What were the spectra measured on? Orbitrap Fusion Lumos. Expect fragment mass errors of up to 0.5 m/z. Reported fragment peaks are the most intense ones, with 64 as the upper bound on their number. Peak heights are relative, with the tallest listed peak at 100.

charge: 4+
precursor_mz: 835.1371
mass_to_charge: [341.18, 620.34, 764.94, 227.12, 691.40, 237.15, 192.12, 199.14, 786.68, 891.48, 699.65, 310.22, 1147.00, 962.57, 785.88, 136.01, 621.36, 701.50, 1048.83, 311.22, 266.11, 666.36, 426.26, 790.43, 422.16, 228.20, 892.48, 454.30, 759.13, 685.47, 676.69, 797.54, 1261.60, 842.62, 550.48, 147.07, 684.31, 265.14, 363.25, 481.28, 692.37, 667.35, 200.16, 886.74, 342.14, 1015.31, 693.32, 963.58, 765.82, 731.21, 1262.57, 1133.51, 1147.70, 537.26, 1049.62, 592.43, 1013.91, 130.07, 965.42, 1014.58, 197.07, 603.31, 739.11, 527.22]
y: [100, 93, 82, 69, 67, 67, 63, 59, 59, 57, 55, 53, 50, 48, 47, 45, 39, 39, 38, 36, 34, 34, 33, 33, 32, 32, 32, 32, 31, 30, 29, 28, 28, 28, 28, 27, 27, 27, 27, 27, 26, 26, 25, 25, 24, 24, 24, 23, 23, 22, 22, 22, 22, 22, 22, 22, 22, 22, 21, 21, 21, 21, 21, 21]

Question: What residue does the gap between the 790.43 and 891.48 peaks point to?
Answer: Here the gap is 101.05, a match for threonine (T) with its residue mass of 101.05.

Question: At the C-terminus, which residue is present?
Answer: Lysine, symbol K.

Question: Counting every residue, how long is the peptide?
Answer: 31 residues.

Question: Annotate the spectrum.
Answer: {"147.07": "y1", "422.16": "y4", "620.34": "y6", "691.40": "y7", "790.43": "y8", "891.48": "y9", "962.57": "y10", "550.48": "y11 2+", "886.74": "y17 2+", "965.42": "y19 2+", "1013.91": "y20 2+", "676.69": "y20 3+", "1147.00": "y22 2+", "797.54": "y23 3+", "265.14": "b2", "130.07": "y1-NH3", "603.31": "y6-NH3", "1261.60": "y25-H3PO4 2+", "237.15": "a2", "136.01": "imm. Y", "621.36": "y6 M+1", "692.37": "y7 M+1", "892.48": "y9 M+1", "963.58": "y10 M+1"}

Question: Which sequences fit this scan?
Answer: YTPENLTEPVS[Phospho]PSASHYGVEHATVAPTSSTK, probable